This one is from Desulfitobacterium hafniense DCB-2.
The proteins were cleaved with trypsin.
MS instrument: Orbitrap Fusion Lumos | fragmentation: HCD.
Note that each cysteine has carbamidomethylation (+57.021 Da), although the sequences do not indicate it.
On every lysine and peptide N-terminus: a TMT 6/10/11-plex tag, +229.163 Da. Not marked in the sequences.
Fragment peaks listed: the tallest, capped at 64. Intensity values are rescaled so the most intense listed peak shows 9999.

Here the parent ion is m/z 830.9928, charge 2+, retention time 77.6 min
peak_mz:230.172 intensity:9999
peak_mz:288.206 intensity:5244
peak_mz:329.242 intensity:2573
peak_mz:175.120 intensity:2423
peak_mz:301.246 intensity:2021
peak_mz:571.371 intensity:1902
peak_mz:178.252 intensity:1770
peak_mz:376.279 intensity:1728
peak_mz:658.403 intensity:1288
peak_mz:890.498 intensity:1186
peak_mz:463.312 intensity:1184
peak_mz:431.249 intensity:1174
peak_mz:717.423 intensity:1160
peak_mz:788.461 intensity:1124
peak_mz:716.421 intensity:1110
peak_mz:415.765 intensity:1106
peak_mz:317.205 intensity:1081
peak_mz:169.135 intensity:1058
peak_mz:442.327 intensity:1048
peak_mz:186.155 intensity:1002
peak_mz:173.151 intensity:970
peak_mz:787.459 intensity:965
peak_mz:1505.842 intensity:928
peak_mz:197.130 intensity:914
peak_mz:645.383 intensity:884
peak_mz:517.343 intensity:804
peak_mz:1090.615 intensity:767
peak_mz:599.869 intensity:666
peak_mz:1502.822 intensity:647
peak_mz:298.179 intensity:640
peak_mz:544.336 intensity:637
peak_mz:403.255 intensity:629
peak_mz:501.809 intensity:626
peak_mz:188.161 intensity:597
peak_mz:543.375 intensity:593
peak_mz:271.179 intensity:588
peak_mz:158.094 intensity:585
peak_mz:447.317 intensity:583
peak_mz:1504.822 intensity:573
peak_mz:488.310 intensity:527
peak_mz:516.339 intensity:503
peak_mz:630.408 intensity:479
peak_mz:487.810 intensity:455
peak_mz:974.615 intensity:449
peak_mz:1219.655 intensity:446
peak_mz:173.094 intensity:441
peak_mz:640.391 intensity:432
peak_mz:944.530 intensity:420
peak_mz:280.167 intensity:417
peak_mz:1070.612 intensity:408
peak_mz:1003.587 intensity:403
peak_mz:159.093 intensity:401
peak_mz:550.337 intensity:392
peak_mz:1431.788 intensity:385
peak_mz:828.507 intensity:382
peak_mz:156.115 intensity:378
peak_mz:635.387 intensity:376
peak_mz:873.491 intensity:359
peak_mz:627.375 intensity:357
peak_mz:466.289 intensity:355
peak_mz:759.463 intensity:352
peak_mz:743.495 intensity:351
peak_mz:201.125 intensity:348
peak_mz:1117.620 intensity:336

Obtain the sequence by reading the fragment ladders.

Precursor m/z 830.9928, charge 2+, neutral mass 1659.971 Da.

Reading the y ions from the C-terminus, with water plus a proton (19.018) as the start:
y1 376.279: +357.261 = K(+229.16)
y2 463.312: +87.033 = S
y? 890.498: +427.186 = a gap, not read here
y? 1003.587: +113.089 = L/I
y? 1090.615: +87.028 = S
y? 1219.655: +129.040 = E
Remaining mass between the last y ion and MH+: 441.32 = a gap (could be L/I + V, after taking off the terminal +229.16, in either order)

b series (read from the N-terminus; start 1.007, a proton):
b1 329.242: +328.235 = V with the terminal +229.16
b2 442.327: +113.085 = L/I
b3 571.371: +129.044 = E
b4 658.403: +87.032 = S
b6 828.507: +170.104 = a gap (could be A + V, or G + L/I, in either order)
b? 1070.612: +242.105 = a gap (could be N + Q, in either order)
Gap between the last b ion and the whole peptide (MH+, less water): 572.36 = a gap, not read here

Joining the ladders at b 828.507 and y 890.498: 57.02 = G
Joining the ladders at b 1070.612 and y 463.312: 128.06 = Q

Putting the steps together: VLESLG<242.105>QSK. This is not a full sequence. I and L are not distinguished.

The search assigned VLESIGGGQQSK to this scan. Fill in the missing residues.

242.105: GGQ, 242.102 by calculation
Calculated mass 1659.956 Da; observed 1659.971 Da.

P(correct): 0.99
Annotated peaks:
| m/z | ion |
|---|---|
| 230.172 | whole tag |
| 301.246 | a1 |
| 329.242 | b1 |
| 376.279 | y1 |
| 442.327 | b2 |
| 463.312 | y2 |
| 543.375 | a3 |
| 571.371 | b3 |
| 630.408 | a4 |
| 640.391 | b4-H2O |
| 658.403 | b4 |
| 828.507 | b6 |
| 890.498 | y7 |
| 1003.587 | y8 |
| 1070.612 | b9 |
| 1090.615 | y9 |
| 1219.655 | y10 |